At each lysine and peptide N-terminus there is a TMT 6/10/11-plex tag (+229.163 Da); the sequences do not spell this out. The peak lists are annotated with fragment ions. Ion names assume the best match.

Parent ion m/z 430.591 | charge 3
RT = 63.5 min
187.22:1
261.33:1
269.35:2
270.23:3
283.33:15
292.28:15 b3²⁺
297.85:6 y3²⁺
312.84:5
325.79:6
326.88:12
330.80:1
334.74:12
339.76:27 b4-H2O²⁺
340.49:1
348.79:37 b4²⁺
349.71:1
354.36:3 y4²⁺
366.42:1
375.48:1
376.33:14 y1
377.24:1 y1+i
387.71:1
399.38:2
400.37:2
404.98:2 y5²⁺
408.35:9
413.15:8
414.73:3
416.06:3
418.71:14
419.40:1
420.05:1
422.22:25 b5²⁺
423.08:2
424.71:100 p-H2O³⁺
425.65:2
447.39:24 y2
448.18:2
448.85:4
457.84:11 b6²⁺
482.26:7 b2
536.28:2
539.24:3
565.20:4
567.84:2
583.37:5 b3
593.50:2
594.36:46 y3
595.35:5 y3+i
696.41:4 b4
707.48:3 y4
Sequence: DHTLFAK
Reliability: fairly high
PTMs: only the fixed ones
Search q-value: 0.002
Order not shown by the fragments: D1-H2

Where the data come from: Proteins were cut into peptides with trypsin. How were the spectra acquired? On Orbitrap Fusion Lumos, using CID. Low-resolution MS/MS; allow 0.5 m/z on fragment masses.